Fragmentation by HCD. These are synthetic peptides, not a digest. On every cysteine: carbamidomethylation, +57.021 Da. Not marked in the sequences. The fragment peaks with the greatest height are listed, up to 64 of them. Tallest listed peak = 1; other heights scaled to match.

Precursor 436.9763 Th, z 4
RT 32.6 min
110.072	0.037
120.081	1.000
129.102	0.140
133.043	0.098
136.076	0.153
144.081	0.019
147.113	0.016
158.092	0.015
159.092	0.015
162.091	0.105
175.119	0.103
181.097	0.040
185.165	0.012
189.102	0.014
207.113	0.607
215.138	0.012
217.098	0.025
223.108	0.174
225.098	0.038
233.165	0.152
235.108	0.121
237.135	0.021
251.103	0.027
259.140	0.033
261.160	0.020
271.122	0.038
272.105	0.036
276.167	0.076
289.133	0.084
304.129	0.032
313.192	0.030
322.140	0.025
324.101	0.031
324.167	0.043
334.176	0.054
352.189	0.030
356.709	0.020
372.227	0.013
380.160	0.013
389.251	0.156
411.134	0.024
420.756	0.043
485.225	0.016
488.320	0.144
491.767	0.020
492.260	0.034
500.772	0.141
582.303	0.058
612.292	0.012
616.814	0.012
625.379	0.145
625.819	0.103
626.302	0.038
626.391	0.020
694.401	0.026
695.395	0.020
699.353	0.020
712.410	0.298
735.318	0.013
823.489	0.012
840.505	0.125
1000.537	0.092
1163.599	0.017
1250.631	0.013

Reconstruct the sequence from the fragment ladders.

The 4+ precursor ion, m/z 436.9763, has neutral mass 1743.876 Da.

For the y series, read from the C-terminus and start from water plus a proton (19.018):
y1 175.119: +156.101 = R
y2 276.167: +101.048 = T
y3 389.251: +113.084 = L/I
y4 488.320: +99.069 = V
y5 625.379: +137.059 = H
y6 712.410: +87.031 = S
y7 840.505: +128.095 = K
y8 1000.537: +160.032 = C(+57.02)
y9 1163.599: +163.062 = Y
y10 1250.631: +87.032 = S
Delta (MH+ - last y): 494.25 = a gap of unknown composition

Together the steps give (494.25 Da)SYCKSHVLTR, with each open stretch written as its mass. L is written for L/I.

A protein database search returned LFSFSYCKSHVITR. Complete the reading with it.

The gap of 494.25 is LFSF, calculated 494.253.
The whole peptide comes to 1743.877 Da, against 1743.876 measured.

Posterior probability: 99%
Fragment matches:
175.119 y1
276.167 y2
389.251 y3
488.320 y4
625.379 y5
313.192 y5++
712.410 y6
356.709 y6++
840.505 y7
420.756 y7++
1000.537 y8
500.772 y8++
1163.599 y9
1250.631 y10
625.819 y10++
699.353 y11++
261.160 b2
158.092 y1-NH3
259.140 y2-NH3
372.227 y3-NH3
694.401 y6-H2O
491.767 y8-H2O++
492.260 y8-NH3++
616.814 y10-H2O++
233.165 a2
582.303 p+++
207.113 int FS-CO
215.138 int IT
217.098 int FS-H2O
223.108 int SY-CO
225.098 int SH
235.108 int FS
237.135 int HV
251.103 int SY
289.133 int CK
304.129 int SFS-H2O
322.140 int SFS
324.101 int YC
324.167 int SHV
411.134 int SYC
110.072 H immonium
120.081 F immonium
133.043 C(cam) immonium
136.076 Y immonium